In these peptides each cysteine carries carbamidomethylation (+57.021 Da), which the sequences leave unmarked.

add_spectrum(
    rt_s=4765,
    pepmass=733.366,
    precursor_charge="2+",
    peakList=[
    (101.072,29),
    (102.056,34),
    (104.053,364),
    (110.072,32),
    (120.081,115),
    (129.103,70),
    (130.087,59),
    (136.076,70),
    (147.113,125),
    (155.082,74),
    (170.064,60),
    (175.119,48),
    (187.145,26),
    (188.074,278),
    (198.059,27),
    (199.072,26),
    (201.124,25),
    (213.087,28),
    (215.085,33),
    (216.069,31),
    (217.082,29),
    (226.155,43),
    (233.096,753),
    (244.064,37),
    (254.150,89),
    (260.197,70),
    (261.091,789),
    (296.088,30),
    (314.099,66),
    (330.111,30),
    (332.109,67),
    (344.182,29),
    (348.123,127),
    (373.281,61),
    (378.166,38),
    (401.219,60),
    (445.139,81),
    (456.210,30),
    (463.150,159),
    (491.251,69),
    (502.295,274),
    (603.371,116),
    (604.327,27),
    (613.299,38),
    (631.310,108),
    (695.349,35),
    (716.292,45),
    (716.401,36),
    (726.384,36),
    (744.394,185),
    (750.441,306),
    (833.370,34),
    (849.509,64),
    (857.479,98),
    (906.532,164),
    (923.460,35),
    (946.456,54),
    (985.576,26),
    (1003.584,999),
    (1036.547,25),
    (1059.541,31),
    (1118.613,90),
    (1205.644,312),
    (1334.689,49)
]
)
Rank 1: MESDPGVFTELIK (very strong)
PTMs: none; Molecular formula: C65H104N14O22S; Calculated mass: 1464.7170 Da; Matched intensity: 81%; Backbone bonds with an ion: 11 of 12; Source protein: Ubiquitin carboxyl-terminal hydrolase isozyme L5 (UCHL5, Q9Y5K5); Residues: 11-23; Precursor neutral mass: 1464.717 Da; Order not fixed by the main ion series: T9-E10
Ion assignments: 102.056 (immonium E); 104.053 (immonium M); 120.081 (immonium F); 129.103 (y1-H2O); 130.087 (y1-NH3); 147.113 (y1); 155.082 (internal-PG); 199.072 (internal-ES-H2O); 213.087 (internal-DP); 217.082 (internal-ES); 233.096 (a2); 254.150 (internal-PGV); 260.197 (y2); 261.091 (b2); 314.099 (internal-ESD-H2O); 330.111 (b3-H2O); 332.109 (internal-ESD); 344.182 (internal-TEL); 348.123 (b3); 373.281 (y3); 378.166 (internal-FTE); 401.219 (internal-PGVF); 445.139 (b4-H2O); 463.150 (b4); 491.251 (internal-FTEL); 502.295 (y9²⁺); 603.371 (y5); 631.310 (internal-PGVFTE); 716.292 (b7); 750.441 (y6); 849.509 (y7); 906.532 (y8); 985.576 (y9-H2O); 1003.584 (y9); 1118.613 (y10); 1205.644 (y11); 1334.689 (y12)

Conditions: Sample organism: Homo sapiens. The sample: material: bladder tissue; method: LC-MS/MS, Q Exactive HF. Fragmentation was carried out by HCD.